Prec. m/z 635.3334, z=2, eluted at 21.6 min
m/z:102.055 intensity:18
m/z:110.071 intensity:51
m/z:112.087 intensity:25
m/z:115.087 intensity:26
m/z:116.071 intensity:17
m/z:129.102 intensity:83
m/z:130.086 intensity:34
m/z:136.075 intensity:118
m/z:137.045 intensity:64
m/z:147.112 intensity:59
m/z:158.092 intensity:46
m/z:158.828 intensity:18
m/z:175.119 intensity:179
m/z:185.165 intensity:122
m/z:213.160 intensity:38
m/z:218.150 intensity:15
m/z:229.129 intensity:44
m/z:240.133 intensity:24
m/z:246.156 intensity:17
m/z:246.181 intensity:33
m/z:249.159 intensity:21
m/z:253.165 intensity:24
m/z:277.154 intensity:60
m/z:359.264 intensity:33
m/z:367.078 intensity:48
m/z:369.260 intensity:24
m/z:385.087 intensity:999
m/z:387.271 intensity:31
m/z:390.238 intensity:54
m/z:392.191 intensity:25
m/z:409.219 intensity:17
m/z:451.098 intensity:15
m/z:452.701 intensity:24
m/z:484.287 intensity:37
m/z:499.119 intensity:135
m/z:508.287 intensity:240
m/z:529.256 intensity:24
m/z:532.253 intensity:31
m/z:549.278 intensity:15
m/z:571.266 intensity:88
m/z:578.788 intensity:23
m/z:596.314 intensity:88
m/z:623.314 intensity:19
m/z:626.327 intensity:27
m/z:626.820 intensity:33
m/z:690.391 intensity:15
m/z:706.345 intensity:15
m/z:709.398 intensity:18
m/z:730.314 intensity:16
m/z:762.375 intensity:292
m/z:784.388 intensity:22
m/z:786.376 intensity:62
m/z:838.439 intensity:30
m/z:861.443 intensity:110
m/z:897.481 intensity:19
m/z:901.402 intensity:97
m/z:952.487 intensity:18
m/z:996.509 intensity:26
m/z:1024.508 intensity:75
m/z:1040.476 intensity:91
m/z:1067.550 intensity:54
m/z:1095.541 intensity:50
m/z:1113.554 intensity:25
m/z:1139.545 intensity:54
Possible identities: {"IVRDYDVYAR": "99%"}
Formula: C57H88N16O17
Monoisotopic mass: 1268.6513 Da
Intensity explained: 46%
Bonds covered: 9 of 9
Measured neutral mass: 1268.652 Da
Stretches of unproven order: none
Peaks accounted for: imm. R-NH3 (112.087) | imm. Y (136.075) | y1-NH3 (158.092) | y1 (175.119) | a2 (185.165) | b2 (213.160) | y2-NH3 (229.129) | y2 (246.156) | b3 (369.260) | y3-NH3 (392.191) | y3 (409.219) | b4 (484.287) | y4 (508.287) | y8++ (529.256) | y9++ (578.788) | y5 (623.314) | precursor-H2O++ (626.327) | precursor-NH3++ (626.820) | b6 (762.375) | y6 (786.376) | b7 (861.443) | y7 (901.402) | a8 (996.509) | b8 (1024.508) | y8-NH3 (1040.476) | a9 (1067.550) | b9 (1095.541) | y9-NH3 (1139.545)

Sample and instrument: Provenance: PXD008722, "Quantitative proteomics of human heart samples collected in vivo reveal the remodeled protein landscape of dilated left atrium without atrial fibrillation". The sample comes from Homo sapiens. Sample details: material: right atrium biopsy; clinical group: mitral valve regurgitation; fraction: 11. Peptides were produced with trypsin as the protease. Fragment spectra were generated by HCD and measured on Q Exactive.